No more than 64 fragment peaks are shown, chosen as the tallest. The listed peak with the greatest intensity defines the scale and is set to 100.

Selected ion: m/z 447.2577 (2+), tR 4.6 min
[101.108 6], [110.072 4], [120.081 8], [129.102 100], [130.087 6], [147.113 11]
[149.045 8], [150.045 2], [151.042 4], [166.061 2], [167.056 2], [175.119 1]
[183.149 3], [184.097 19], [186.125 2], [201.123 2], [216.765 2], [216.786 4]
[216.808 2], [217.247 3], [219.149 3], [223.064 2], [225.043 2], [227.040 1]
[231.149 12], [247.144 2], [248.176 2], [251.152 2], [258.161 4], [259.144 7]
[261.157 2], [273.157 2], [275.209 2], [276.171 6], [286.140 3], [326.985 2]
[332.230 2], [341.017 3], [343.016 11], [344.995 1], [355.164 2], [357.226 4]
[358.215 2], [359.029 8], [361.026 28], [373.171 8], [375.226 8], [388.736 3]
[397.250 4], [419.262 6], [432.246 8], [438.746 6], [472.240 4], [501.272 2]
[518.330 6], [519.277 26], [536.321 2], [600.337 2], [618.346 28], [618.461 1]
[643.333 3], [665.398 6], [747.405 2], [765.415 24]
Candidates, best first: {"KFVSGK[Succinyl]K": 0.99}
Mods: succinylation on K6
Chemical formula: C41H68N10O12
Calculated mass: 892.5018 Da
Precursor mass error: -1.1 ppm
Explained intensity: 61%
Cleavages seen: 6 of 6
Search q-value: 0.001
Protein: Cytochrome b-c1 complex subunit 2, mitochondrial (Uqcrc2, Q9DB77)
Fragment assignments:
- 101.108: a1
- 120.081: F immonium
- 129.102: y1-H2O
- 130.087: y1-NH3
- 147.113: y1
- 248.176: a2
- 258.161: b2-H2O
- 259.144: b2-NH3
- 276.171: b2
- 355.164: internal SGK[Succinyl]-H2O
- 357.226: b3-H2O
- 358.215: b3-NH3
- 373.171: internal SGK[Succinyl]
- 375.226: y2
- 432.246: y3
- 438.746: precursor-NH3^2+
- 472.240: internal VSGK[Succinyl]
- 501.272: y4-H2O
- 519.277: y4
- 600.337: y5-H2O
- 618.346: y5
- 747.405: b6
- 765.415: y6

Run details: Derived from Mus musculus. Recorded for this sample: strain: C57BL/6; material: brain tissue; treatment: sham (saline injection); time: 3 days after surgery; extract: succinyllysine-enriched peptides. Proteolytic enzyme: trypsin. MS2 spectra: HCD, acquired on Q Exactive HF.